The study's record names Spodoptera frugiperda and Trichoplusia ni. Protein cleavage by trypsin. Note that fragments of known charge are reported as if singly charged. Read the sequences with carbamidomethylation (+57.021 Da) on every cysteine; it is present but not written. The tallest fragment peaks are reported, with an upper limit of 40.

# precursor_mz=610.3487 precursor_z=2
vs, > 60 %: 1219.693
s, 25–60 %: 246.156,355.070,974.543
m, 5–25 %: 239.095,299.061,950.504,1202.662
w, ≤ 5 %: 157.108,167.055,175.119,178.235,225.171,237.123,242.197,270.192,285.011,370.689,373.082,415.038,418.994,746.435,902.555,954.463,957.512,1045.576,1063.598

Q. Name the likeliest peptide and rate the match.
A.
#1 RIPIHELDAR [99%]

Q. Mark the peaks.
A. y1-H2O = 157.108; y1 = 175.119; a2 = 242.197; y2 = 246.156; b2 = 270.192; y6++ = 370.689; b6 = 746.435; y8 = 950.504; b8-NH3 = 957.512; b8 = 974.543; b9 = 1045.576; y9 = 1063.598; precursor = 1219.693

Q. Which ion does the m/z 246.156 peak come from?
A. For m/z 246.156, the assignment is y2: the last 2 residues (AR), charge 1+.

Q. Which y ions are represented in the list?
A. y1, y2, y6, y8 and y9.

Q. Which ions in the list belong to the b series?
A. b2, b6, b8 and b9.